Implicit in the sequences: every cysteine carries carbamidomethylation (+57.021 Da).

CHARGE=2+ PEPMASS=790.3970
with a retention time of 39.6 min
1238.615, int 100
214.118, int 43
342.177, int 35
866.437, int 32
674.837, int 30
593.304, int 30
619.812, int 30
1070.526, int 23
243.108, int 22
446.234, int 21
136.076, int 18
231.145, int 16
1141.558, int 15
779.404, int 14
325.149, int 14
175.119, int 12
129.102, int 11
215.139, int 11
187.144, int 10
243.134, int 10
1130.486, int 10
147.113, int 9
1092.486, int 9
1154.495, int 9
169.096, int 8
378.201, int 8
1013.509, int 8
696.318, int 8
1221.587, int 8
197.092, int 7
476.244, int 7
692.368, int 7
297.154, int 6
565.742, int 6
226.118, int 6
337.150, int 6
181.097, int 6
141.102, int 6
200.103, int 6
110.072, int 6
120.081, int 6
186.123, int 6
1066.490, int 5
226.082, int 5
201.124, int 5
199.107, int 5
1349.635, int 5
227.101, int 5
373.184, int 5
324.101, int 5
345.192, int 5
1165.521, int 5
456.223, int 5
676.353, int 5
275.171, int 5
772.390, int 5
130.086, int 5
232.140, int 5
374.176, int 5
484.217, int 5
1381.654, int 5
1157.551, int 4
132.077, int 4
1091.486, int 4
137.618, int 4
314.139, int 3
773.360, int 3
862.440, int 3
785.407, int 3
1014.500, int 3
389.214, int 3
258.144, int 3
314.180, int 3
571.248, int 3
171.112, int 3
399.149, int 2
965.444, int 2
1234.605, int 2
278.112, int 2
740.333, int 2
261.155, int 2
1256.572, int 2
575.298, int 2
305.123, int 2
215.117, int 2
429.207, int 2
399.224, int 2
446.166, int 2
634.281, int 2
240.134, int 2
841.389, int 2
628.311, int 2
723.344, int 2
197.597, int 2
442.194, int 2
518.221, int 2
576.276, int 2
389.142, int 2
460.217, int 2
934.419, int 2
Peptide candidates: {"VNQPAGFSSVFGNQK": "secure, 99%"}
Error: +0.2 ppm
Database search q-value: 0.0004
Taxon: Psylliodes chrysocephalus
Residues the ladder does not order: V1-N2
Annotated peaks:
120.08 → Imm-F
129.10 → y1-H2O
130.09 → y1-NH3
141.10 → int(PA-CO)
147.11 → y1
169.10 → int(PA)
186.12 → a2
197.09 → b2-NH3
214.12 → b2
226.12 → int(QP)
243.11 → int(NQ)
258.14 → y2-NH3
275.17 → y2
297.15 → int(QPA)
314.18 → a3
325.15 → b3-NH3
342.18 → b3
373.18 → int(PAGF)
389.21 → y3
429.21 → y4-NH3
446.23 → y4
460.22 → int(PAGFS)
576.28 → y5-NH3
593.30 → y5
619.81 → y12^2
674.84 → y13-H2O^2
692.37 → y6
779.40 → y7
866.44 → y8
1013.51 → y9
1070.53 → y10
1141.56 → y11
1221.59 → y12-NH3
1238.62 → y12
1349.64 → y13-NH3

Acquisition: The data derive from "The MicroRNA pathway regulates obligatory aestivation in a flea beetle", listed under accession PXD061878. The sample derives from Psylliodes chrysocephalus. The sample: material: whole body, adult females (pool of 4). The peptides come from proteins digested with trypsin. Fragmentation by HCD; spectra measured on Q Exactive.